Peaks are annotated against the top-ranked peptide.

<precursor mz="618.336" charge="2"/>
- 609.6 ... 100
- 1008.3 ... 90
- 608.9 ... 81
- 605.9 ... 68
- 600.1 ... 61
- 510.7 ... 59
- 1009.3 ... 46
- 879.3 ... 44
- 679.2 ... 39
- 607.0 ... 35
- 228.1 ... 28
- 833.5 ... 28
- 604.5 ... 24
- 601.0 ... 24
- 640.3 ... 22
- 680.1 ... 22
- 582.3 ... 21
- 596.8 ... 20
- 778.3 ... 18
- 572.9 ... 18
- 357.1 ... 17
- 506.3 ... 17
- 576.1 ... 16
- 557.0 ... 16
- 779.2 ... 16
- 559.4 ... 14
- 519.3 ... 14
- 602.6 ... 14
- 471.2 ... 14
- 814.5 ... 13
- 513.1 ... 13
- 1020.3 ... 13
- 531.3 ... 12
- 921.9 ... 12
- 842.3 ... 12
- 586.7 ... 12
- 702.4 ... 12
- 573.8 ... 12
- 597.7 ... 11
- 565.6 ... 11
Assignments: 679.2 y6, 778.3 y7, 879.3 y8, 1008.3 y9, 228.1 b2, 357.1 b3, 557.0 b5, 609.6 parent-H2O^2+, 680.1 y6 13C, 1009.3 y9 13C
Assignment: VQETVSQIFGK - 0.90
PTMs: none | Chemical formula: C55H90N14O18 | Intensity explained: 37% | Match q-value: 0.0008 | Protein match: Uncharacterized protein (KP509_08G030000, A0A8T2UF86) | Species: Ceratopteris richardii | Neutral mass: 1234.657 Da | Order not shown by the fragments: V1-Q2, S6-K11

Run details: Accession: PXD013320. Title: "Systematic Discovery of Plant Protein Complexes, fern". The sample was obtained from Ceratopteris richardii. Sample details: run type: fraction series; material: frond extract; extract: native extract, size exclusion chromatography. Protein digestion was performed with trypsin. MS/MS acquired on Orbitrap Fusion. Fragments were measured at unit resolution, so match them within 0.5 m/z.